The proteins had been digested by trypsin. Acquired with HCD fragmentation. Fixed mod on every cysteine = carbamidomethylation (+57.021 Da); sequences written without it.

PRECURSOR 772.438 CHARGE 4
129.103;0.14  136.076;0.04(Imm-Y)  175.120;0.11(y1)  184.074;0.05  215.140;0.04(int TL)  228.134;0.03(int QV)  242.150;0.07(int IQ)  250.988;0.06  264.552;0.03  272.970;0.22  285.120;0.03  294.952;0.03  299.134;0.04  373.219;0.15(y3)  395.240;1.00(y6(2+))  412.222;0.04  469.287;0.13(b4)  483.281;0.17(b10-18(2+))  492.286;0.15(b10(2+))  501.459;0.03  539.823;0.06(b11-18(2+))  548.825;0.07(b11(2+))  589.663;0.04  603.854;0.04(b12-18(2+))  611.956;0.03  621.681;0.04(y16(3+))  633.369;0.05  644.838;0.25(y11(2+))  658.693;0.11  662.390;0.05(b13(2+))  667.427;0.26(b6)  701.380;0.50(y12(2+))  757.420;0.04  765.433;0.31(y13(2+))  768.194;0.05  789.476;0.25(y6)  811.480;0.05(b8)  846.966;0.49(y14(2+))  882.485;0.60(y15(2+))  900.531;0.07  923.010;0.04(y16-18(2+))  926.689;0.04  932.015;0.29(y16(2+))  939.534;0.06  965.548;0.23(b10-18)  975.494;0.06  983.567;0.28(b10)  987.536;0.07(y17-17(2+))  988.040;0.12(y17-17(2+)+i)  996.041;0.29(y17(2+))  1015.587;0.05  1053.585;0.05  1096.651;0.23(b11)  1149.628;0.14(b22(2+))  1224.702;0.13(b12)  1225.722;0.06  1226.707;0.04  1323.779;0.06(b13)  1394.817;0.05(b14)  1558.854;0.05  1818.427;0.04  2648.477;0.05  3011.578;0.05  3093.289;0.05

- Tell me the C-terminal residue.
  It is arginine (R).

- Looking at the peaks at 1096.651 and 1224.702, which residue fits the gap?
  The difference is 128.051, which corresponds to glutamine (Q), residue mass 128.059.

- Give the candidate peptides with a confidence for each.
  AIQRVVGSATLQVAYKLGNNVDFRIPTR [99%]